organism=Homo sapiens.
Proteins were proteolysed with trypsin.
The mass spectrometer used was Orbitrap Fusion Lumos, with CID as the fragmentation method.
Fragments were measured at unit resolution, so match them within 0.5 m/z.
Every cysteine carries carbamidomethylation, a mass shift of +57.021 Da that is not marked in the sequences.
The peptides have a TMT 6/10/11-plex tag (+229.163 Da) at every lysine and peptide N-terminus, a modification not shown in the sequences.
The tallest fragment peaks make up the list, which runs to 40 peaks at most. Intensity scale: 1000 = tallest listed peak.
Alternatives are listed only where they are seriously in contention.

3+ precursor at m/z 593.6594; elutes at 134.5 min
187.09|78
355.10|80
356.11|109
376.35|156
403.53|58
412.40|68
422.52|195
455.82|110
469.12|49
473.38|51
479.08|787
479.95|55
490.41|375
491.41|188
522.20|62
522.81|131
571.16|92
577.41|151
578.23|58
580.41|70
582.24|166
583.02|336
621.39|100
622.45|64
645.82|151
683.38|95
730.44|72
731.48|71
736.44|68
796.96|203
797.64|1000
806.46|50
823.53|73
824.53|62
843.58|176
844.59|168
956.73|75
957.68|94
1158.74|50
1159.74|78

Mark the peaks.
376.35 y1
490.41 y2
621.39 y3
736.44 y4
823.53 y5
412.40 y5^2
469.12 y6^2
582.24 y8^2
730.44 b4
843.58 b5
422.52 b5^2
956.73 b6
479.08 b6^2
1158.74 b8
645.82 b9^2
473.38 y2-NH3
806.46 y5-NH3
403.53 y5-H2O^2
571.16 b8-H2O^2

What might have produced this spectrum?
* EEEILLSDMNK | very strong, 99%

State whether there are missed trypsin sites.
None present.